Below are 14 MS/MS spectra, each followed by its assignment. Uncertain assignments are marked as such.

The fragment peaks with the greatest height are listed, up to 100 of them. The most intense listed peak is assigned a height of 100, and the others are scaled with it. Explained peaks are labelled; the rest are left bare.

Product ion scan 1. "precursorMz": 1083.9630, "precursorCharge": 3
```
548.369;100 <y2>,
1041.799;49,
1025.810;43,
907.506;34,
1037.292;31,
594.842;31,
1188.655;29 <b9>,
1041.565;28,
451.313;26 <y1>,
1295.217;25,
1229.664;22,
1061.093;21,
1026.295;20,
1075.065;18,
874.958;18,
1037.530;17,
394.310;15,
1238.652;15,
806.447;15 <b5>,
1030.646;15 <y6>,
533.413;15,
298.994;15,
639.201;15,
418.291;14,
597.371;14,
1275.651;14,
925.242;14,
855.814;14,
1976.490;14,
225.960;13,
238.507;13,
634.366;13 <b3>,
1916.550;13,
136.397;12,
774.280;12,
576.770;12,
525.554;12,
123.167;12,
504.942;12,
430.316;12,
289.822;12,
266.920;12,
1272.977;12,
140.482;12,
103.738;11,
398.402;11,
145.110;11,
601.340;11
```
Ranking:
1) [+304.2054]-SIEATTPALSGYVTALQLVQQLIPK[+304.2054] - very likely
Chemical formula: C134[13C]14H249N35[15N]2O43
Calculated monoisotopic mass: 3248.8845 Da
Observed mass: 3248.867 Da

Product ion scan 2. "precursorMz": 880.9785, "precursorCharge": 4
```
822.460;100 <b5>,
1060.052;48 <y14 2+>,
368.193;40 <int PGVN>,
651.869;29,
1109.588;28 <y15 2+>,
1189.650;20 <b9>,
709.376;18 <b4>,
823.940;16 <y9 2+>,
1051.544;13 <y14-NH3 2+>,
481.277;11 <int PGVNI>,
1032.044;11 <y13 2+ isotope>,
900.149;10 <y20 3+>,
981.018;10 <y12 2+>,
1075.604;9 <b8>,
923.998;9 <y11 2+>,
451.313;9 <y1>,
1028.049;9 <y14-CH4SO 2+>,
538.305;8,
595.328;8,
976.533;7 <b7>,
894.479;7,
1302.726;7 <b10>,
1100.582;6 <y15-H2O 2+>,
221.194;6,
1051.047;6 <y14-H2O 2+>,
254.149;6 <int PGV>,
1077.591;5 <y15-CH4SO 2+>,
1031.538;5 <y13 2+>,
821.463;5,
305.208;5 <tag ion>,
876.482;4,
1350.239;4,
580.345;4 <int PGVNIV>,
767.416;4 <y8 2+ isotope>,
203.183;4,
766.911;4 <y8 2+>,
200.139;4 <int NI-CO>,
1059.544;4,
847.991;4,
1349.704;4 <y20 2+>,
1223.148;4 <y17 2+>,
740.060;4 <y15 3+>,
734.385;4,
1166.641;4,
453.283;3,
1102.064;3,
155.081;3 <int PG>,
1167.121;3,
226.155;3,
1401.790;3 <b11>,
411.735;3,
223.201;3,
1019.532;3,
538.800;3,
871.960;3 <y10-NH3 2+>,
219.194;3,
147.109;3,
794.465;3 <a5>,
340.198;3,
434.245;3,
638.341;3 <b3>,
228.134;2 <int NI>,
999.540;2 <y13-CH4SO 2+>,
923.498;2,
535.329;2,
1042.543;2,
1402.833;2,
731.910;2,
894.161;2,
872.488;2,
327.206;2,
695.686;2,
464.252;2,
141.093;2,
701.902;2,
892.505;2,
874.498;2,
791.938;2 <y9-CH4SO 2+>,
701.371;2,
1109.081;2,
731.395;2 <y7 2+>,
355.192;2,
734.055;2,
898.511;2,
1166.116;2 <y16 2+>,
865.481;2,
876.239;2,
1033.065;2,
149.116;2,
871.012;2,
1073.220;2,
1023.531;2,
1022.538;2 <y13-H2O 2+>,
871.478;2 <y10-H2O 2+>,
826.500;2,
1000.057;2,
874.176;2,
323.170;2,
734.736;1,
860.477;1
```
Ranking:
1) [+304.2054]-EGFAIPGVNIVGTNSINAC[+57.0215]M[+15.9949]EAAK[+304.2054]K[+304.2054] isolated at M+1 - near certain
Chemical formula: C132[13C]21H255N40[15N]3O46S2
Calculated monoisotopic mass: 3518.8993 Da
Observed mass: 3519.885 Da (M+1 peak)

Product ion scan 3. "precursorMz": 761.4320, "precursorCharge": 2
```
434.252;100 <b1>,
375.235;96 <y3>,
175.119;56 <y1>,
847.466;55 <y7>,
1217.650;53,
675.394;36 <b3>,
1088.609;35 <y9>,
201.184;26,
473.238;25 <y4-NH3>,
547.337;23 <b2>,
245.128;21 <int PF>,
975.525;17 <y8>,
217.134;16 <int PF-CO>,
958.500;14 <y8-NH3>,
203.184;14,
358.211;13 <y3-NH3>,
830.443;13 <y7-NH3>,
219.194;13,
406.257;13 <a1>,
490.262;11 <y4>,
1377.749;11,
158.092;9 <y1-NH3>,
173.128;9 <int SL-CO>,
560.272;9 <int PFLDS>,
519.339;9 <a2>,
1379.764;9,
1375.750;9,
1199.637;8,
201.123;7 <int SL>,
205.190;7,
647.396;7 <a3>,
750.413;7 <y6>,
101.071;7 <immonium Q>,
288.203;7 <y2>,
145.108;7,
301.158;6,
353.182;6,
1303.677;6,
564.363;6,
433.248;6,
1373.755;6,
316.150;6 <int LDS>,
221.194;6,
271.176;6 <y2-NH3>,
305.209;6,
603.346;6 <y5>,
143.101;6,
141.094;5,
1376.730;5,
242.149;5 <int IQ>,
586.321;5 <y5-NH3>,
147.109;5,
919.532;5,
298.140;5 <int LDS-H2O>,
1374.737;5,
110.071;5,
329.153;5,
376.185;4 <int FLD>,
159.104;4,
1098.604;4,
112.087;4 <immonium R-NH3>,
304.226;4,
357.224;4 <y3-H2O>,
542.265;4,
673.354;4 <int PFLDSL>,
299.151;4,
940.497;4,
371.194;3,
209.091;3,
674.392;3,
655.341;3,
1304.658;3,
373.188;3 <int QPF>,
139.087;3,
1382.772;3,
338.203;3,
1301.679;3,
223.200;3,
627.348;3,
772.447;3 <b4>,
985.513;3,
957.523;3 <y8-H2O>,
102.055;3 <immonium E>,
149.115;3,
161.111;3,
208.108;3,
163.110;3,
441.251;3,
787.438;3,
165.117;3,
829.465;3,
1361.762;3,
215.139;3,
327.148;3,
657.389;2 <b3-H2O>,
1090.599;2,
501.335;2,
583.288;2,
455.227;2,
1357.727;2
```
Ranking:
1) [+304.2054]-EIQPFLDSLR - near certain
Chemical formula: C62[13C]7H112N17[15N]O20
Calculated monoisotopic mass: 1520.8505 Da
Observed mass: 1520.849 Da

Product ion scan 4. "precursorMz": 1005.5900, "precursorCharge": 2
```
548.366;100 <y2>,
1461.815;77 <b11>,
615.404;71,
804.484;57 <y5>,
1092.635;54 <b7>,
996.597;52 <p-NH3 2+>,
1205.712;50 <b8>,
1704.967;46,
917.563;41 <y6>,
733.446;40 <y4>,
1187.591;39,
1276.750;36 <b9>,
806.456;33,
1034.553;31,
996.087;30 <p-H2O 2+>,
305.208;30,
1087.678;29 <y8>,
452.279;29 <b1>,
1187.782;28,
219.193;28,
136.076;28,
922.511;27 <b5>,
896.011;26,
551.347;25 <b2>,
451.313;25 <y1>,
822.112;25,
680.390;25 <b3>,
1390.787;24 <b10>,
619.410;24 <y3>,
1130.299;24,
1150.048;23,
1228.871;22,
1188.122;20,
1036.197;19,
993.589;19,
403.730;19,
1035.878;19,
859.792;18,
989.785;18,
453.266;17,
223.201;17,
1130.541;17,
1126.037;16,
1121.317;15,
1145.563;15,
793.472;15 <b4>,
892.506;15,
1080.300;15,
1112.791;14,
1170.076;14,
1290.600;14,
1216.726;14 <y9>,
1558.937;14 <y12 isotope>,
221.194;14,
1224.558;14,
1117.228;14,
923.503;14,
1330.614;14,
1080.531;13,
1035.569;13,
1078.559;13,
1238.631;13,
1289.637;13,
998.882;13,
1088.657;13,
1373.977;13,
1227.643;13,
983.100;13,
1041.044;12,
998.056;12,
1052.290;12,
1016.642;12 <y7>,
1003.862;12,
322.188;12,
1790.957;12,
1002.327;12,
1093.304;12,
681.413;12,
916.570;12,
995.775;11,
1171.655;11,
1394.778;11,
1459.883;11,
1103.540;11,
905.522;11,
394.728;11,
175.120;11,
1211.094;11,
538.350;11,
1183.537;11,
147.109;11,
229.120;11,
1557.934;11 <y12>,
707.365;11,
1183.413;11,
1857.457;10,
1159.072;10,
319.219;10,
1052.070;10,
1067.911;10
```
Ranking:
1) [+304.2054]-FVELEAVLANAPK[+304.2054] isolated at M+1 - near certain
Chemical formula: C79[13C]14H153N21[15N]2O25
Calculated monoisotopic mass: 2008.1818 Da
Observed mass: 2009.165 Da (M+1 peak)

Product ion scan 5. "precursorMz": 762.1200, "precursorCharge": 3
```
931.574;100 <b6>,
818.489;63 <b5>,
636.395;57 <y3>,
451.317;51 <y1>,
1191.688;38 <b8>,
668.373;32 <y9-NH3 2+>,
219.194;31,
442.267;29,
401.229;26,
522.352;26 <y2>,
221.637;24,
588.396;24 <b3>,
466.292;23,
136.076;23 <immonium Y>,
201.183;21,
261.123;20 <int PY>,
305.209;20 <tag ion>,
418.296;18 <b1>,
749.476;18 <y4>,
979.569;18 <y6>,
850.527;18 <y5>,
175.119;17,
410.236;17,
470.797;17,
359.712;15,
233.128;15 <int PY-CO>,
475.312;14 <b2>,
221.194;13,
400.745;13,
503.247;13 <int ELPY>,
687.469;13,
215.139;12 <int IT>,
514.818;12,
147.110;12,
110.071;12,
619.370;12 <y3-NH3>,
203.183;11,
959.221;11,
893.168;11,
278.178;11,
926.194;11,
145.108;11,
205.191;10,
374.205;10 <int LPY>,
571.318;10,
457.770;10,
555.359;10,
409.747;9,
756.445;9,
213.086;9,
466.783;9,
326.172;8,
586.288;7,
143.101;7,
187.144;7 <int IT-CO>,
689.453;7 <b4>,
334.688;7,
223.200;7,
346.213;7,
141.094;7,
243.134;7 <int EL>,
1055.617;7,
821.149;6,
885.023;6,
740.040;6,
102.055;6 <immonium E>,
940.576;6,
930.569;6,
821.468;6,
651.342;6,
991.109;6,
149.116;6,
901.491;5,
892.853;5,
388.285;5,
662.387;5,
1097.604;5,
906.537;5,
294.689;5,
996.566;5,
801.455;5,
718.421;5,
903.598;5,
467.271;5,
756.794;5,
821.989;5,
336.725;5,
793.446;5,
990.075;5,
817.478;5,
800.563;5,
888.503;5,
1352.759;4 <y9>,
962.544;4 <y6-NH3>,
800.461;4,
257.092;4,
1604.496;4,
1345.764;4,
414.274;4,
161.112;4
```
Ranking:
1) [+304.2054]-LGITELPYIETLNAK[+304.2054] isolated at M+1 - near certain
Chemical formula: C91[13C]14H175N23[15N]2O30
Calculated monoisotopic mass: 2282.3347 Da
Observed mass: 2283.338 Da (M+1 peak)

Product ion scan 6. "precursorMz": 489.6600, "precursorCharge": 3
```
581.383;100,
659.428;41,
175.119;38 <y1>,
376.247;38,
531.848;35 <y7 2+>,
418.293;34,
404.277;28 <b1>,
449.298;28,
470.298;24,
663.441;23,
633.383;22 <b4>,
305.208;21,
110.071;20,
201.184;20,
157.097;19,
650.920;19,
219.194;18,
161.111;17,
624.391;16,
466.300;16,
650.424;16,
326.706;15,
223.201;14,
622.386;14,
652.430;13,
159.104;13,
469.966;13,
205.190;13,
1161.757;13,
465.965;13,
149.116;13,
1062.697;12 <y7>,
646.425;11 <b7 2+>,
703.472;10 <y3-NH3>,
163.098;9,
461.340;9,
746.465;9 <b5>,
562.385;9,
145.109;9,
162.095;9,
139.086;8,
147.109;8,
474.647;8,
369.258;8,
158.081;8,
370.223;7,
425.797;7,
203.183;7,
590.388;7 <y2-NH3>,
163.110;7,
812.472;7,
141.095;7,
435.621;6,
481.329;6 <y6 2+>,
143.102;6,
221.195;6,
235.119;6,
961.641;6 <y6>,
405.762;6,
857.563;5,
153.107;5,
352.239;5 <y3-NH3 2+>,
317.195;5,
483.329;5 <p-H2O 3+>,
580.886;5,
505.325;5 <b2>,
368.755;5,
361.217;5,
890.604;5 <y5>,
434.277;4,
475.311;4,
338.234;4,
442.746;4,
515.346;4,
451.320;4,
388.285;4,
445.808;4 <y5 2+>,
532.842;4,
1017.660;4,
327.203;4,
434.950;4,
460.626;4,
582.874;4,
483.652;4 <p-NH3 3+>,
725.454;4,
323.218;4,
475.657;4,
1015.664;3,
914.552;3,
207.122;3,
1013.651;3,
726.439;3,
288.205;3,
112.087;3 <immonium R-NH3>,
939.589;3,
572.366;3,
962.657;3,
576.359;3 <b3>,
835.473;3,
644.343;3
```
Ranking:
1) [+304.2054]-VTAGILK[+304.2054]R isolated at M+1 - near certain
Chemical formula: C52[13C]14H120N18[15N]2O16
Calculated monoisotopic mass: 1464.9602 Da
Observed mass: 1465.958 Da (M+1 peak)

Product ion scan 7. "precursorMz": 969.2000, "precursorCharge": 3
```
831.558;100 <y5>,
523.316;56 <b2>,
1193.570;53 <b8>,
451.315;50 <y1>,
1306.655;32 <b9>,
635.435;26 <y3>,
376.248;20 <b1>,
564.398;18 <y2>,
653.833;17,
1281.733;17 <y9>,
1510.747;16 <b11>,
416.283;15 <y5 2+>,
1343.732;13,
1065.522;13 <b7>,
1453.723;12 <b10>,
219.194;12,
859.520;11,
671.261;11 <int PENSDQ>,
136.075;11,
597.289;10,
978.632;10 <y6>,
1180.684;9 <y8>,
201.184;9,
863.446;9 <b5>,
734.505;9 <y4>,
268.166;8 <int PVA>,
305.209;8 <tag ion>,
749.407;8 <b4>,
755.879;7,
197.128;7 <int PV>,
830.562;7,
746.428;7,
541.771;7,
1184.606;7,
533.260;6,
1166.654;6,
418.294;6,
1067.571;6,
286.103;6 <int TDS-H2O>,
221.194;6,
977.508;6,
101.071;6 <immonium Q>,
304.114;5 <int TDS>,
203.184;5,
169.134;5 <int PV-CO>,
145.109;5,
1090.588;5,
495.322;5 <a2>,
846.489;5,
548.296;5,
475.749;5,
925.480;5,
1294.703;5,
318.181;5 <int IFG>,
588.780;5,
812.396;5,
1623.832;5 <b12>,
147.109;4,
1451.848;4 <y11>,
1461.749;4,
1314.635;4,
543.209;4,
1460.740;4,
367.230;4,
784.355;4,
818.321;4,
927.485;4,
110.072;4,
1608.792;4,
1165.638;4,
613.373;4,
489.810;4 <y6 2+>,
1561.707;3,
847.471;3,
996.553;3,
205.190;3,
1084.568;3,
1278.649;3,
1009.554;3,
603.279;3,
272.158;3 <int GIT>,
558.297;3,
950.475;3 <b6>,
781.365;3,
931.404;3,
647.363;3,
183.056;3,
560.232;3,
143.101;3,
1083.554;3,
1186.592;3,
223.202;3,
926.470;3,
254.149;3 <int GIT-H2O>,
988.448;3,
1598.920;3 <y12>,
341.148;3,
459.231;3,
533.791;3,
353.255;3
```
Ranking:
1) [+304.2054]-AFPENSDQIFGITDSFPVAIK[+304.2054] isolated at M+1 - near certain
Chemical formula: C120[13C]14H206N30[15N]2O39
Calculated monoisotopic mass: 2903.5530 Da
Observed mass: 2904.578 Da (M+1 peak)

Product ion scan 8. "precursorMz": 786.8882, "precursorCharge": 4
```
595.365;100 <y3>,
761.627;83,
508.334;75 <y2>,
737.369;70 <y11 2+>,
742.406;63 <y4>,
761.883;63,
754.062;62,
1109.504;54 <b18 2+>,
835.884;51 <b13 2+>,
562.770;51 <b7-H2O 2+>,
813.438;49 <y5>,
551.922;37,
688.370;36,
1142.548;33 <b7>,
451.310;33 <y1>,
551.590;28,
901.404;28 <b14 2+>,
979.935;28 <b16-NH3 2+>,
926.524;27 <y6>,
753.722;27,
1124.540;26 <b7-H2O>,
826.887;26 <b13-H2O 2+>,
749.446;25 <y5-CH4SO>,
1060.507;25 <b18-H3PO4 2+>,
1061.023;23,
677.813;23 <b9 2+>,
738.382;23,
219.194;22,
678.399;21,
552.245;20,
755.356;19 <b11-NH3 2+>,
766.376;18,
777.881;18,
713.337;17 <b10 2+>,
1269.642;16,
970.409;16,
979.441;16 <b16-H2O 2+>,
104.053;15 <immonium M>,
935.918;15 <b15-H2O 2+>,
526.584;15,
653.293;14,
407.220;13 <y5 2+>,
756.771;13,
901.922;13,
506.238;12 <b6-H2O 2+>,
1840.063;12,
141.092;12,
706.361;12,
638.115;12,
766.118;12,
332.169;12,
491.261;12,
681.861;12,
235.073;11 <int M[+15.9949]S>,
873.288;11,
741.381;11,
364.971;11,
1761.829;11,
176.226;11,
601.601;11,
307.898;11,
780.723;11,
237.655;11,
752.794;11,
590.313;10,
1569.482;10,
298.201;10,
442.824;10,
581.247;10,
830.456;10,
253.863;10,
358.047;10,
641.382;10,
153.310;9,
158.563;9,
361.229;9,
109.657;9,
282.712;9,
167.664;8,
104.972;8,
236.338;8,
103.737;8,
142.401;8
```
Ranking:
1) [+304.2054]-RAQS[+79.9663]DSIPDATSGMSSLQ[+0.9840]LAM[+15.9949]SGK[+304.2054] isolated at M+1 - toss-up
2) [+304.2054]-RAQSDS[+79.9663]IPDATSGMSSLQLAM[+15.9949]SGK[+304.2054] isolated at M+2 - long shot
3) [+304.2054]-RAQS[+79.9663]DSIPDATSGMSSLQLAM[+15.9949]SGK[+304.2054] isolated at M+2 - long shot
Observed mass: 3143.524 Da (M+1 peak)

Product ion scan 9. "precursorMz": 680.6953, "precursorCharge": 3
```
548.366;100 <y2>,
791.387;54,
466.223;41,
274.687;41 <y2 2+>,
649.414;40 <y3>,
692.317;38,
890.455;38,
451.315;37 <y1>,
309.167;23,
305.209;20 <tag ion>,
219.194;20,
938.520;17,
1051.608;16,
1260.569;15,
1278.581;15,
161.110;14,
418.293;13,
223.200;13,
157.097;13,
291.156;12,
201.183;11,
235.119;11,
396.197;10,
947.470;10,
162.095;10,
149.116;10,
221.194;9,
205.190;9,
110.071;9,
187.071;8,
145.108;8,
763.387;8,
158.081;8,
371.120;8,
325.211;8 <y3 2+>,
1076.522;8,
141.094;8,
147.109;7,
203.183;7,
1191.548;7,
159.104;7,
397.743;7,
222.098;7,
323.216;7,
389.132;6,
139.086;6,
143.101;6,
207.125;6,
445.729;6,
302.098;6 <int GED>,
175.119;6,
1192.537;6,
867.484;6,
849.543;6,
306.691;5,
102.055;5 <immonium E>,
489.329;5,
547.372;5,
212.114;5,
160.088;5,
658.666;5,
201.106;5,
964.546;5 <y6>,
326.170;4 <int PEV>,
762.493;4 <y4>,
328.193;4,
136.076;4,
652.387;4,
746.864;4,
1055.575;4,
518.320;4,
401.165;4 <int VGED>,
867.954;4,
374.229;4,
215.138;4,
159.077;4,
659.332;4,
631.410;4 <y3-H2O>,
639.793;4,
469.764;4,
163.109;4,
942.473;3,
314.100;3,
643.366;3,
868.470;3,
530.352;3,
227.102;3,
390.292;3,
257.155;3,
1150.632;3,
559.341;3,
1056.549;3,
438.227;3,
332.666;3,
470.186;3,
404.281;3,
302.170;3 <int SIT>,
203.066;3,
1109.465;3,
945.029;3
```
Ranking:
1) [+304.2054]-C[+57.0215]PEVVGEDSITPK[+304.2054] isolated at M+1 - near certain
Chemical formula: C74[13C]14H147N21[15N]2O29S
Calculated monoisotopic mass: 2038.0866 Da
Observed mass: 2039.064 Da (M+1 peak)

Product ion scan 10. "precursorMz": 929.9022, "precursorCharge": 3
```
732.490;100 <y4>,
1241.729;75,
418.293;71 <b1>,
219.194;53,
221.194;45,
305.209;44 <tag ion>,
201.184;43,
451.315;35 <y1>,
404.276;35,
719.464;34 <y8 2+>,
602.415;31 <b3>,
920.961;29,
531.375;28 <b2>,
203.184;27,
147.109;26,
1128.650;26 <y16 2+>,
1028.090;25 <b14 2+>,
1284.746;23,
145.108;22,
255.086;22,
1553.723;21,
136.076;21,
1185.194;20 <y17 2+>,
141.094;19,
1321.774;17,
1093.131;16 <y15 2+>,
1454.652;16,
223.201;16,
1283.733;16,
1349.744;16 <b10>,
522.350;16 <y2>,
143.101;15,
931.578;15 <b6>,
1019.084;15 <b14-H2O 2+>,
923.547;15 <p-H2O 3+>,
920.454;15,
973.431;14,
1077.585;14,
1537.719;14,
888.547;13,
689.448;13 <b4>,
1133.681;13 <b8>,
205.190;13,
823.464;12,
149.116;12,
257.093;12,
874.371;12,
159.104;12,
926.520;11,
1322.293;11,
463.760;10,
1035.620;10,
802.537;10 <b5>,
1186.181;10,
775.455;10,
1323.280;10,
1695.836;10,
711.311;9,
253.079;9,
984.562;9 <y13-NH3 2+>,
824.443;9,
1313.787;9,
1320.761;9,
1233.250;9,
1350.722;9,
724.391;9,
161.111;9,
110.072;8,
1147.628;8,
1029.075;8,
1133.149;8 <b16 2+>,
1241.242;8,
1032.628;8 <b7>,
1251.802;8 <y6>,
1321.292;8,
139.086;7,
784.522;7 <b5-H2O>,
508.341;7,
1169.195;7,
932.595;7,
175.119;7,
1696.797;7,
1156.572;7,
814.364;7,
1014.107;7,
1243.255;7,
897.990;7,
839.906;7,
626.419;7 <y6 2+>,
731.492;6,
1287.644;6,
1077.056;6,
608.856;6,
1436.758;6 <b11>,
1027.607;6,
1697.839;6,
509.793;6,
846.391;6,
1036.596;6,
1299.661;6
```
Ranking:
1) [+304.2054]-LLASLETTTDSVSK[+304.2054]PLAK[+304.2054] isolated at M+1 - near certain
Chemical formula: C103[13C]21H216N29[15N]3O38
Calculated monoisotopic mass: 2785.6569 Da
Observed mass: 2786.685 Da (M+1 peak)

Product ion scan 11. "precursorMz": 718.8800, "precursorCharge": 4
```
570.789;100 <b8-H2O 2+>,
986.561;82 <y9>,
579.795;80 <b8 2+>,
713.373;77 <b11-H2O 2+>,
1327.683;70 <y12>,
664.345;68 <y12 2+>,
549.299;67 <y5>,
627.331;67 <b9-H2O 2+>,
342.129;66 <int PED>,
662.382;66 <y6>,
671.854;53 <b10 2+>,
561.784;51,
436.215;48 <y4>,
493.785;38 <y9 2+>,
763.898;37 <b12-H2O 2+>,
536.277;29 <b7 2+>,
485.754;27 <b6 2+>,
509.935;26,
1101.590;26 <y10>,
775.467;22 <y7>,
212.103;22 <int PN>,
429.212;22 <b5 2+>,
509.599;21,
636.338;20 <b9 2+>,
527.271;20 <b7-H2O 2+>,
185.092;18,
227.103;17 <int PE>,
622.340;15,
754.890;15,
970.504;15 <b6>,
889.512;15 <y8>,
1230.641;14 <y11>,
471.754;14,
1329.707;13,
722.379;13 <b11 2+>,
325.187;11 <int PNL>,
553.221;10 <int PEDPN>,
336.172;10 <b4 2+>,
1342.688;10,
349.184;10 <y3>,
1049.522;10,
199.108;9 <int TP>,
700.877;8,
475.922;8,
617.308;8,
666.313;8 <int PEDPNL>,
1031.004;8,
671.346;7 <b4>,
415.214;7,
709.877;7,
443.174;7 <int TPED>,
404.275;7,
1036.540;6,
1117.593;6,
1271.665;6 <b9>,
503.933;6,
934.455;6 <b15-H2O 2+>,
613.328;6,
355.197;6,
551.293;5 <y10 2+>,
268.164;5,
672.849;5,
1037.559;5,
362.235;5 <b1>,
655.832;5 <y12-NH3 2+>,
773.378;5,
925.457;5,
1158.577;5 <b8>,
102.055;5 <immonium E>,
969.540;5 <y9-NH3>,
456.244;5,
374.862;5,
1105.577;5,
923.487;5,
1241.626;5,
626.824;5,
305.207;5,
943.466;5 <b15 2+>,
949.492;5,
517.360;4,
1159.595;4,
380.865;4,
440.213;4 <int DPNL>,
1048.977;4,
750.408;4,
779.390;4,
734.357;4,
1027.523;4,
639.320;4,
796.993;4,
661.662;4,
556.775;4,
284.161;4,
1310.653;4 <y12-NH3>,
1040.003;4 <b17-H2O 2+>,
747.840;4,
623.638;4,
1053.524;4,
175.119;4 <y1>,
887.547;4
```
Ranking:
1) [+304.2054]-GHGDWITSLATTPEDPNLLLSSSR isolated at M+1 - near certain
Chemical formula: C118[13C]7H199N34[15N]O42
Calculated monoisotopic mass: 2870.4717 Da
Observed mass: 2871.491 Da (M+1 peak)

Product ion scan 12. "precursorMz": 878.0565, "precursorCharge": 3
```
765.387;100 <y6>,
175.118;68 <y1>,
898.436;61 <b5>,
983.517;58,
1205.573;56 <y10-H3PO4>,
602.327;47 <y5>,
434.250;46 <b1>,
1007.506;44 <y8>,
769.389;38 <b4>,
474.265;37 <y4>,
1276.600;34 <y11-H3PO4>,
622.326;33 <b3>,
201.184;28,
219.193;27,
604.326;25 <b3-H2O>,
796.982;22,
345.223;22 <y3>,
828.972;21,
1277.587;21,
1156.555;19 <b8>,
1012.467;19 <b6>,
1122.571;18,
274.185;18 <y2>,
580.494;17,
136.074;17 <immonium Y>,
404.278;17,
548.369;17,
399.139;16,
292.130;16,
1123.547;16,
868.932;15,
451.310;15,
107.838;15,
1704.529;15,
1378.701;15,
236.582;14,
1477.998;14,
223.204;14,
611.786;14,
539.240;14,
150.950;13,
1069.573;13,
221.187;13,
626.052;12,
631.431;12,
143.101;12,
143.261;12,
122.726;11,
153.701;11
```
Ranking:
1) [+304.2054]-ETSFENGSTAT[+79.9663]DELYQEAVR isolated at M+1 - likely
2) [+304.2054]-ETSFENGS[+79.9663]TATDELYQEAVR isolated at M+1 - long shot
3) [+304.2054]-ETSFENGST[+79.9663]ATDELYQEAVR isolated at M+1 - long shot
The site of the modification is ambiguous.
Observed mass: 2631.148 Da (M+1 peak)

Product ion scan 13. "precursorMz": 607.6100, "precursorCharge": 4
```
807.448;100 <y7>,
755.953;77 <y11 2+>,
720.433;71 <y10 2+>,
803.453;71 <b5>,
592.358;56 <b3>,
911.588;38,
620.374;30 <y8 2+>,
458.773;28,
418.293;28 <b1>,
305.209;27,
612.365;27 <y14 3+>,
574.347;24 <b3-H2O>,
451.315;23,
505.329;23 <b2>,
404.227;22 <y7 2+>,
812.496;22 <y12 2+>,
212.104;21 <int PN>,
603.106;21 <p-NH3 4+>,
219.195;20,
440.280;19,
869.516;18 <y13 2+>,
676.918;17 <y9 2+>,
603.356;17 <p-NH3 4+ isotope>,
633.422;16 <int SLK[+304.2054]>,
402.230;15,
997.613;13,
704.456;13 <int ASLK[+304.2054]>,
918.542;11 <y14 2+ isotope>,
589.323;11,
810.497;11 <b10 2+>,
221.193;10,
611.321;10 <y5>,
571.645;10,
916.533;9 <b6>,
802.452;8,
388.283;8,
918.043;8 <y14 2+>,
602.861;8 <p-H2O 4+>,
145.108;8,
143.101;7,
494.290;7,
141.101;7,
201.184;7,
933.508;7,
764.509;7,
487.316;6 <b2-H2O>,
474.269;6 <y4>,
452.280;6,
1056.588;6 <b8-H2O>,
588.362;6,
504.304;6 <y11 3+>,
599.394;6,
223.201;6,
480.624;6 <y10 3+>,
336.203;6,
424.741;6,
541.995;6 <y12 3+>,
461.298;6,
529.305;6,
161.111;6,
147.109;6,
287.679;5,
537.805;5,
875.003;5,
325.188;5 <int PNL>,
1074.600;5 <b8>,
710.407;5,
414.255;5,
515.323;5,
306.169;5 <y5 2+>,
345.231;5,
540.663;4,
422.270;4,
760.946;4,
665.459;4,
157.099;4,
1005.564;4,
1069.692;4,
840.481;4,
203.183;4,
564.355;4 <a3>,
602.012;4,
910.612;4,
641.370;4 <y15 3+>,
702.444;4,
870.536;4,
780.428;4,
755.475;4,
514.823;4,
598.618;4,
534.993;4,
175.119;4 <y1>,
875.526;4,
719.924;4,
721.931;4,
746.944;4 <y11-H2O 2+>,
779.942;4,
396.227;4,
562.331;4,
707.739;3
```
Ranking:
1) [+304.2054]-ISSPNLASLK[+304.2054]PVHEGIR isolated at M+1 - near certain
Chemical formula: C94[13C]14H184N30[15N]2O30
Calculated monoisotopic mass: 2425.4267 Da
Observed mass: 2426.411 Da (M+1 peak)

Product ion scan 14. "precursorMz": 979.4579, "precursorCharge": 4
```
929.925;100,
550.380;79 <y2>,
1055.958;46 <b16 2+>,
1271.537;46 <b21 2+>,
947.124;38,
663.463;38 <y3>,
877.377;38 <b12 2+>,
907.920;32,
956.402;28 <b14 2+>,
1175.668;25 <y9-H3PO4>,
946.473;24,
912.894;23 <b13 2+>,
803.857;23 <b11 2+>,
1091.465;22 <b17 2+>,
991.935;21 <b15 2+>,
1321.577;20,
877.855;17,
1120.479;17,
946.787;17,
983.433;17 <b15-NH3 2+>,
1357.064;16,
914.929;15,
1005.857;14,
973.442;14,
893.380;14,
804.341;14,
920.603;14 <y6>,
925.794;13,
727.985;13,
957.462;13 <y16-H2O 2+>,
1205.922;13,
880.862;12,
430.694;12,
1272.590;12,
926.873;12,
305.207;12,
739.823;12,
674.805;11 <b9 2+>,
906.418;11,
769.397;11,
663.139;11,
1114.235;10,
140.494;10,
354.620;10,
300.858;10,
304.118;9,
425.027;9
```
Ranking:
1) [+304.2054]-RAQDDLDDDEEM[+15.9949]ASAQAGSTDVAS[+79.9663]DSGLIK[+304.2054]V isolated at M+1 - likely
Observed mass: 3913.802 Da (M+1 peak)

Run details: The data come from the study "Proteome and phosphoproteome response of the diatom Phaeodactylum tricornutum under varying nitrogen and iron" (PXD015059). Organism(s): Phaeodactylum tricornutum. Enzyme used for proteolysis: trypsin. The measurements were made on LTQ Orbitrap Velos.